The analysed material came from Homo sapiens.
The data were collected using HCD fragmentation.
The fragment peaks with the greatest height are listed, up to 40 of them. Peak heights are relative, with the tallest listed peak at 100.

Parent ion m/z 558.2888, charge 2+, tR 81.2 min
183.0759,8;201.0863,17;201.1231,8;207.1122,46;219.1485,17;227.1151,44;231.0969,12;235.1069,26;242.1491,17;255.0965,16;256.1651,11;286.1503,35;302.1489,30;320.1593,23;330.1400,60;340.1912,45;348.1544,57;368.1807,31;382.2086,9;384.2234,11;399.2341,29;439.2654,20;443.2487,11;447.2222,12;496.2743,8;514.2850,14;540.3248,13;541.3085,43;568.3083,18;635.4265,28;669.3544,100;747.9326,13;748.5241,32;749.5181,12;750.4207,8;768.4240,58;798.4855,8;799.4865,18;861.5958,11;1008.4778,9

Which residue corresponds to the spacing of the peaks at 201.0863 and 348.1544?
The spacing of 147.0681 matches phenylalanine (F), whose residue mass is 147.0684.

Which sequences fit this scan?
(ac)-ASFVTEVLAH (99%)

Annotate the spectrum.
b2-H2O = 183.0759; b2 = 201.0863; int(VT) = 201.1231; int(SF-CO) = 207.1122; y2 = 227.1151; int(TE) = 231.0969; int(SF) = 235.1069; a3 = 320.1593; b3-H2O = 330.1400; b3 = 348.1544; y4 = 439.2654; int(TEVL) = 443.2487; b4 = 447.2222; y5 = 568.3083; y6 = 669.3544; y7 = 768.4240

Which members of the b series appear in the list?
b2, b3 and b4.

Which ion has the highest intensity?
The signal at m/z 669.3544 is annotated y6: the last 6 residues (TEVLAH), charge 1+.